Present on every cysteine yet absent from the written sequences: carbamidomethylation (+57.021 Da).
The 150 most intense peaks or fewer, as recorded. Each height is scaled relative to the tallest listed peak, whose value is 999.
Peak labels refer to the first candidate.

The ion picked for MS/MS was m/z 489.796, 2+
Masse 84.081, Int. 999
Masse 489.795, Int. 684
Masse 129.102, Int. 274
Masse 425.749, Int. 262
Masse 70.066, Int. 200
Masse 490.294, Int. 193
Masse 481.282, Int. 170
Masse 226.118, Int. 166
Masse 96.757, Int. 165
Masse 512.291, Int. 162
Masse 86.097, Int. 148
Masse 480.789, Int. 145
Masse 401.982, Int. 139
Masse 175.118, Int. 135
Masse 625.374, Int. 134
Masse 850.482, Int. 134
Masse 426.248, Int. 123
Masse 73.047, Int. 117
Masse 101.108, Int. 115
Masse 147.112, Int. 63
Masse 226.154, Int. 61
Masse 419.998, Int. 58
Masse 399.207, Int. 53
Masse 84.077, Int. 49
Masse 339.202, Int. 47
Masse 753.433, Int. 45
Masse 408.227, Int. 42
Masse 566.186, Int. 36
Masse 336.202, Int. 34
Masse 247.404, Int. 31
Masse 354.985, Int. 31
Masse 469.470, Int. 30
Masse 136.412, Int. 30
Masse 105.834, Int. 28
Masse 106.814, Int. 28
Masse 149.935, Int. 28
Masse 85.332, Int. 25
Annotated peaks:
175.118: y1 +R
399.207: y3 +HS
512.291: y4 +I
625.374: y5 +I
753.433: y6 +Q
850.482: y7 +P
425.749: y7 2+
226.154: b2 +KP
336.202: b3-H2O
101.108: a1
480.789: p-H2O 2+
481.282: p-NH3 2+
489.795: p 2+
226.118: int PQ
339.202: int PQI
70.066: imm P
84.081: imm K-NH3
86.097: imm L/I
426.248: y7 2+ iso1
490.294: p 2+ iso1
Best candidate: KPQIIHSR [very high, 99%]
PTMs: none
Chemical formula: C43H75N15O11
Theoretical neutral mass: 977.5770 Da
Matched intensity: 77%
Bonds covered: 6 of 7
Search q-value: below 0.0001
Measured neutral mass: 977.577 Da
Order taken from the database: H6-S7

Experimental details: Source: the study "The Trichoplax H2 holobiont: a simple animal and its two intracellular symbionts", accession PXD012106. The sample derives from Trichoplax sp. H2. FASP digestion of pooled Trichoplax (10 or 30 animals), 0.8-3 ug peptide, nanoLC 75 cm C18 column with 460 min gradient, Q Exactive Plus. Sample conditions: material: whole animals. Proteolytic enzyme: trypsin. Fragmentation type: HCD.